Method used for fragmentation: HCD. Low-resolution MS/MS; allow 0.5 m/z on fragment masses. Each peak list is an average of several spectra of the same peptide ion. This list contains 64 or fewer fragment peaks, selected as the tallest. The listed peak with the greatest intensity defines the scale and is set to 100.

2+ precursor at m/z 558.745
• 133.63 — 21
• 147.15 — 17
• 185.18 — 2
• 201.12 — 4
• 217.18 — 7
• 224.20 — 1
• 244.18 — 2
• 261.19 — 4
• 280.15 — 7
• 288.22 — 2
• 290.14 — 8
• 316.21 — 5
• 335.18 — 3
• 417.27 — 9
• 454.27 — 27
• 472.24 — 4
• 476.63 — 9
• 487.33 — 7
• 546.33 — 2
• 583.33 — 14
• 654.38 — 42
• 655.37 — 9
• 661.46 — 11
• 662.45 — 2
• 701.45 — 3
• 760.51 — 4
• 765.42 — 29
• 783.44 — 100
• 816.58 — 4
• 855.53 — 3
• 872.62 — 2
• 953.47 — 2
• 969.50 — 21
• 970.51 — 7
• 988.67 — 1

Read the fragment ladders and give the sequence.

A neutral mass of 1115.475 Da follows from the precursor at m/z 558.745 with charge 2+.

The y ladder begins at 19.018 (water plus a proton) and is read from the C-terminus:
y1 147.15: +128.13 = K/Q
y(n) 454.27: +307.12 = an open gap
y(n) 583.33: +129.06 = E
y(n) 654.38: +71.05 = A
y(n) 783.44: +129.06 = E
y(n) 969.50: +186.06 = W
Going from the last y ion to the whole peptide (MH+): 146.98 = F

Partial sequence: FWEAE<gap 307.12>(K/Q).

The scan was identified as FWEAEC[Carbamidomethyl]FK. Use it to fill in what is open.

C[Carbamidomethyl]F weighs 307.099, for the gap of 307.12.
Calculated mass 1115.475 Da; observed 1115.475 Da.

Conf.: very strong, 99%
Interpreted peaks: {"y1": 147.15, "b2-H2O": 316.21, "y3": 454.27, "y4": 583.33, "y5": 654.38, "y5 isotope": 655.37, "y6-H2O": 765.42, "y6": 783.44, "b7-NH3": 953.47, "y7": 969.50}